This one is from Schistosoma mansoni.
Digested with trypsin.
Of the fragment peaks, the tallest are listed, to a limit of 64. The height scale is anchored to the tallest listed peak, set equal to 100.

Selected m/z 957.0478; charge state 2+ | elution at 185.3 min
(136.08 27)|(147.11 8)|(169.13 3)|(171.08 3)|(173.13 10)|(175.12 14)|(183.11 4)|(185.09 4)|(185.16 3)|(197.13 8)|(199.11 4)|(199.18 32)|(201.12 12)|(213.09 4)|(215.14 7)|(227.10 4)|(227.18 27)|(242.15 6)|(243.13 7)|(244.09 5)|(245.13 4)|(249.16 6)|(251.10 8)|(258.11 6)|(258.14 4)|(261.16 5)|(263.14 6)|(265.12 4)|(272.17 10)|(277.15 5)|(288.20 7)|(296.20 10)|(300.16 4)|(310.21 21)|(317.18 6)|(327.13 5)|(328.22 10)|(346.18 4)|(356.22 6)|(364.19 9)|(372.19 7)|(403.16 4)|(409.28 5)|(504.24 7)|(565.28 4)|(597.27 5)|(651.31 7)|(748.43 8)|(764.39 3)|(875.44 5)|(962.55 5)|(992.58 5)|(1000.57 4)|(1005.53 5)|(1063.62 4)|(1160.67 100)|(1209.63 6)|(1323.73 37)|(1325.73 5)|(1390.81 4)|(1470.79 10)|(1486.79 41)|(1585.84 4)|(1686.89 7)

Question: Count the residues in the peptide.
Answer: 16 residues in total.

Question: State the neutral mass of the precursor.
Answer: 1912.081 Da, i.e. (m/z − 1.00728) × 2.

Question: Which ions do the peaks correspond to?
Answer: y1 at 175.12, y2 at 272.17, y6 at 748.43, y8 at 962.55, y9 at 1063.62, y10 at 1160.67, y11 at 1323.73, y12 at 1486.79, y13 at 1585.84, y14 at 1686.89, b2 at 227.18, b3 at 328.22, b3-H2O at 310.21, b4-H2O at 409.28, a2 at 199.18, TV-CO internal at 173.13, TV-H2O internal at 183.11, LT-H2O internal at 197.13, PT internal at 199.11, TV internal at 201.12, LT internal at 215.14, YL-CO internal at 249.16, SY internal at 251.10, VY internal at 263.14, YL internal at 277.15, PTT internal at 300.16, YY internal at 327.13, TVY-H2O internal at 346.18, TVY internal at 364.19, imm. Y at 136.08

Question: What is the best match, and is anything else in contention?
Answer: ILTVYYPTTISYLLPR
Estimated confidence: 0.99

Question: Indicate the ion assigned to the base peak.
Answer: m/z 1160.67 represents y10, namely the last 10 residues (PTTISYLLPR), charge 1+.

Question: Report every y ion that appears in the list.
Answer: y1, y2, y6, y8, y9, y10, y11, y12, y13 and y14.

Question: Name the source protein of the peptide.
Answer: ZP domain-containing protein (G4LWV6), residues 293 to 308; it is shared, with other genes numbering 1.

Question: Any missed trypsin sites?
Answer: Zero missed sites.